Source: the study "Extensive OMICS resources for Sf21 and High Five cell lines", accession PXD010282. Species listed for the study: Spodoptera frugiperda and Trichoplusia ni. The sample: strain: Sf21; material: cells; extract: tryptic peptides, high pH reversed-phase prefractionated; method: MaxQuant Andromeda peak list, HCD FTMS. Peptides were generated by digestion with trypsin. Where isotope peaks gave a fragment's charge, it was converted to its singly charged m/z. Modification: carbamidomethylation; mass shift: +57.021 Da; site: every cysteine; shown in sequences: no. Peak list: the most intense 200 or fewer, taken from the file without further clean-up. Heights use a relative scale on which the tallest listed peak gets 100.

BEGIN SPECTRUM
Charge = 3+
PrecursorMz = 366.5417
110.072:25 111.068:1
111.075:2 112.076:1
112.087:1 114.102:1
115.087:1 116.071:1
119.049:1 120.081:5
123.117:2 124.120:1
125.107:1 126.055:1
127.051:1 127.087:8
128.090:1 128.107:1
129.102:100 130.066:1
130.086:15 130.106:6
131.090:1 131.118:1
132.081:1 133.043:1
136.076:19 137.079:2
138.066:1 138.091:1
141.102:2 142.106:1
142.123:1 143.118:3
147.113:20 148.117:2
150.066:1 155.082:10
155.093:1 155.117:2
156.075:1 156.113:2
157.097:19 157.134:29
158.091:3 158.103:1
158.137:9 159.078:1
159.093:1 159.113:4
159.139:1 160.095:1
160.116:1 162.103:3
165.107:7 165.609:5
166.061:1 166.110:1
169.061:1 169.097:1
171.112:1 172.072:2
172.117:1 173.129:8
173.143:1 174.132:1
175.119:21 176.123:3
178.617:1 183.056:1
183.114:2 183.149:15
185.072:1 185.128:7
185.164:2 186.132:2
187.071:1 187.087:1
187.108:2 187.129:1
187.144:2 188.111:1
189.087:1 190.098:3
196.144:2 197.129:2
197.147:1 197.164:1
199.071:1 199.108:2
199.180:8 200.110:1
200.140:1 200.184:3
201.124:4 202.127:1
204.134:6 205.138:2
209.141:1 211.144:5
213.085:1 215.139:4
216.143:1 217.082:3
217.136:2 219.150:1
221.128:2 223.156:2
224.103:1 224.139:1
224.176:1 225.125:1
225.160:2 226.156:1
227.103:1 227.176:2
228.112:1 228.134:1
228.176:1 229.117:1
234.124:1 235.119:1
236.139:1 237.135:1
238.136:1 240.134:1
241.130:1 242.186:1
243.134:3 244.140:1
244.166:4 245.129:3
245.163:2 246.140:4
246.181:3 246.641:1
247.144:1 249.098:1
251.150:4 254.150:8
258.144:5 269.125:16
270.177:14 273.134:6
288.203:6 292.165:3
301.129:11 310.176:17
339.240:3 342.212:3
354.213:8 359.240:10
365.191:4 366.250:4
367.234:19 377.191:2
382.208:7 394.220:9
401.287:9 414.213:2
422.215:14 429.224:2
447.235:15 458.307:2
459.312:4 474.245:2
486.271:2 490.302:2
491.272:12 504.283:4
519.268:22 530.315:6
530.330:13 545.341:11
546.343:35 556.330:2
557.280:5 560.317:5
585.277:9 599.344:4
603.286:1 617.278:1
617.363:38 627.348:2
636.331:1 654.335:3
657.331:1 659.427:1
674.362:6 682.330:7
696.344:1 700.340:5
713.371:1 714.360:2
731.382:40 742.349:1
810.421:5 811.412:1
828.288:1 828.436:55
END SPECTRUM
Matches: {"GVIPGNLHYK": "99%"}
Theoretical neutral mass: 1096.6029 Da; Intensity explained: 51%; Backbone bonds with an ion: 8 of 9; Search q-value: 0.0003; Neutral mass: 1096.603 Da
Peaks accounted for: y1 at 147.113, y2 at 310.176, y3 at 447.235, y4 at 560.317, y5 at 674.362, y6 at 731.382, y7 at 828.436, b2 at 157.097, y1-NH3 at 130.086, y2-H2O at 292.165, y3-H2O at 429.224, y5-NH3 at 657.331, y6-NH3 at 714.360, y7-NH3 at 811.412, a2 at 129.102, a3 at 242.186, internal PG-CO at 127.087, internal PG at 155.082, internal GN at 172.072, internal IP-CO at 183.149, internal NL-CO at 200.140, internal IP at 211.144, internal LH-CO at 223.156, internal NL at 228.134, internal LH at 251.150, internal PGN at 269.125, internal HY-CO at 273.134, internal HY at 301.129, internal NLH at 365.191, internal VIPG at 367.234, internal IPGN at 382.208, internal LHY at 414.213, internal GNLH at 422.215, internal PGNLH at 519.268, internal PGNLHY at 682.330, immonium H at 110.072, immonium Y at 136.076, immonium H isotope at 111.075, internal PG-CO isotope at 128.090, a2 isotope at 130.106, y1-NH3 isotope at 131.090, immonium Y isotope at 137.079, y1 isotope at 148.117